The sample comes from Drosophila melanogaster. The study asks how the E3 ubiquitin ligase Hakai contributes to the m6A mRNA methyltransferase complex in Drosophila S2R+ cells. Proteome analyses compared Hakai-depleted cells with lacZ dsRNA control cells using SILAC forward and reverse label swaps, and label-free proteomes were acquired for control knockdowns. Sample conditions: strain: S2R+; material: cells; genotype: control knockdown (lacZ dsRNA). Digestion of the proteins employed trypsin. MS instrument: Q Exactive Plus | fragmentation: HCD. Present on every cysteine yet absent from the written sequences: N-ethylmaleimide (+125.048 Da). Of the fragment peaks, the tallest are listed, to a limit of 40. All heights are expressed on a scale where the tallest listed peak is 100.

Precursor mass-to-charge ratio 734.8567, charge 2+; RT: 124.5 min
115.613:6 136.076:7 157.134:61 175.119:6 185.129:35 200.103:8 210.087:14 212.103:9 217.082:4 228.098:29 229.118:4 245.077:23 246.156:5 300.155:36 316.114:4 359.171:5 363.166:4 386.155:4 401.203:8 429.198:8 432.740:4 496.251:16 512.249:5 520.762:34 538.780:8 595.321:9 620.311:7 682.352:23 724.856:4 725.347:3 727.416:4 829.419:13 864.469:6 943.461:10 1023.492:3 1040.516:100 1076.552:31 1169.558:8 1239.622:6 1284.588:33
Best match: AIDEPNFSVSYAR
Posterior probability: 99%
PTMs: none
Elemental formula: C65H97N17O22
Monoisotopic mass: 1467.6994 Da
Mass error: -0.4 ppm
Share of listed intensity explained: 77%
Cleavages seen: 10 of 12
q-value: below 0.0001
Protein: Eukaryotic translation initiation factor 4G1, isoform B (eIF4G1, A8DZ29)
Residues: 1047-1059
Stretches of unproven order: A1-I2, S10-Y11
Annotated peaks: {"136.076": "imm(Y)", "157.134": "a2", "175.119": "y1", "185.129": "b2", "212.103": "internal PN", "217.082": "internal DE-CO", "229.118": "internal ID", "245.077": "internal DE", "246.156": "y2", "300.155": "b3", "359.171": "internal PNF", "401.203": "a4", "429.198": "b4", "496.251": "y4", "512.249": "y9-NH3^2", "520.762": "y9^2", "595.321": "y5", "682.352": "y6", "829.419": "y7", "943.461": "y8", "1023.492": "y9-NH3", "1040.516": "y9", "1169.558": "y10", "1284.588": "y11"}